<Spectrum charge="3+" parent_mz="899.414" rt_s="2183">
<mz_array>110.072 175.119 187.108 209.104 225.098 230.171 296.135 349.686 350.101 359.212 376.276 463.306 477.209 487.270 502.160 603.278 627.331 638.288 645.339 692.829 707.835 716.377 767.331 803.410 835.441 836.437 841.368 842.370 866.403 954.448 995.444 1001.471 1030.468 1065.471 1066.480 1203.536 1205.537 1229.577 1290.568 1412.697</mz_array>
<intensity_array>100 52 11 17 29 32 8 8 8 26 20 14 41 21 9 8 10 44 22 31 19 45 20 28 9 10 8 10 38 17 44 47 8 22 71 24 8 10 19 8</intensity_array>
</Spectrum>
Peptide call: [TMT6plex]-EQGTASM[Oxidation]DVELSHAEVEGSW[Dioxidation]TR
Confidence: 0.85
Also possible: none close
Formula: C108[13C]4H175N30[15N]O44S | Theoretical neutral mass: 2695.2234 Da | Backbone bonds with an ion: 14 of 21 | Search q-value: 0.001 | Source protein: Obscurin (Obscn, A2AAJ9) | Measured neutral mass: 2695.220 Da
Peak assignments:
175.119 y1
638.288 y5
767.331 y6
866.403 y7
995.444 y8
1066.480 y9
1203.536 y10
1290.568 y11
359.212 b1
487.270 b2
645.339 b4
716.377 b5
803.410 b6
1065.471 b8
477.209 y3-NH3
627.331 b4-H2O
1001.471 b8-CH4SO
1229.577 b10-CH4SO
209.104 int HA
225.098 int SH
296.135 int SHA
350.101 int SM[Oxidation]D
110.072 immonium H
230.171 tag ion

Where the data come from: Organism of origin: Mus musculus. The enzyme used for digestion was trypsin. Peptides were fragmented with HCD and the spectra were recorded on Q Exactive.